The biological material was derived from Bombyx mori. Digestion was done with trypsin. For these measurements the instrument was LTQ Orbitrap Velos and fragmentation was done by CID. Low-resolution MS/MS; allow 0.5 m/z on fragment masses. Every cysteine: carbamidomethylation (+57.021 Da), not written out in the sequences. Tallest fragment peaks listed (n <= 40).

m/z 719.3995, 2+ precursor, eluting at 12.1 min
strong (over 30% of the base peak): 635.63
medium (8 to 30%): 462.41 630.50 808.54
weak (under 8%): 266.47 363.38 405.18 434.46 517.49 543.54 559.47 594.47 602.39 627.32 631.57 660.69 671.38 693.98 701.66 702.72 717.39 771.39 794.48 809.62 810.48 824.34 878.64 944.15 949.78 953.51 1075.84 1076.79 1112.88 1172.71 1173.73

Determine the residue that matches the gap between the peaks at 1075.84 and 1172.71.
That is a gap of 96.87, so it matches proline (P) (residue mass 97.05).

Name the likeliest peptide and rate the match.
PAPPPGLPPAPEAAR
Match probability: 99%

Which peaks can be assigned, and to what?
y8++ at 405.18, b6 at 517.49, b7 at 630.50, b7 13C at 631.57, y13++ at 635.63, y8 at 808.54, y8 13C at 809.62, y11 at 1075.84, y11 13C at 1076.79, y12 at 1172.71, y12 13C at 1173.73

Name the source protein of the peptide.
Ras GTPase-activating protein-binding protein 2 (A0A8R2QW20), residues 303 to 317.

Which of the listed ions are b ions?
b6 and b7.

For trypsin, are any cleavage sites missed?
No missed cleavages.